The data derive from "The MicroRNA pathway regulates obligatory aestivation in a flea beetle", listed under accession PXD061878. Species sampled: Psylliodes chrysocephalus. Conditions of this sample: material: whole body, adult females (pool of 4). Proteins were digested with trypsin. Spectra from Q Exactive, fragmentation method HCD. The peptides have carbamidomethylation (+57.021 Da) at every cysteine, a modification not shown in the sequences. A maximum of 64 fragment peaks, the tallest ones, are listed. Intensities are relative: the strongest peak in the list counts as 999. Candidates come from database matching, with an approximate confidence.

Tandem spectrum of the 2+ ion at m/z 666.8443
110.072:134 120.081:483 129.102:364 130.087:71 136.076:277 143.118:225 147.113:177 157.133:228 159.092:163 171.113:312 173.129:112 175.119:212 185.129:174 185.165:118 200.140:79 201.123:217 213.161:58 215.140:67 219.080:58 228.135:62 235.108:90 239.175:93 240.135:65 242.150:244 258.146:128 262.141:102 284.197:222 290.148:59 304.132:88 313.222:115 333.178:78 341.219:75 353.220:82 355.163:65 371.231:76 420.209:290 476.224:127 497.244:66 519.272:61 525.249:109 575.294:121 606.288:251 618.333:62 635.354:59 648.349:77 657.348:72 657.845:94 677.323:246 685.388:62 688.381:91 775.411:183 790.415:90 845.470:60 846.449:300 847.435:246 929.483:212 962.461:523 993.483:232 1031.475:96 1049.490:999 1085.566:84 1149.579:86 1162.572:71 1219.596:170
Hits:
#1 LGISN(+0.98)GLAWSADK (firm, 99%)
Modifications: deamidation on N5; Chemical formula: C59H93N15O20; Calculated monoisotopic mass: 1331.6721 Da; Error: +1.4 ppm; Cleavages seen: 12 of 12; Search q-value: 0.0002; Neutral mass: 1331.674 Da
Peak assignments:
147.113 → y1
262.141 → y2
333.178 → y3
420.209 → y4
606.288 → y5
677.323 → y6
790.415 → y7
847.435 → y8
962.461 → y9
1049.490 → y10
525.249 → y10^2
1162.572 → y11
1219.596 → y12
171.113 → b2
284.197 → b3
371.231 → b4
129.102 → y1-H2O
130.087 → y1-NH3
1031.475 → y10-H2O
353.220 → b4-H2O
143.118 → a2
657.845 → p-H2O^2
157.133 → internal-LA-CO
173.129 → internal-IS-CO
185.129 → internal-LA
201.123 → internal-IS
240.135 → internal-GIS-H2O
242.150 → internal-GLA
258.146 → internal-GIS
159.092 → Imm-W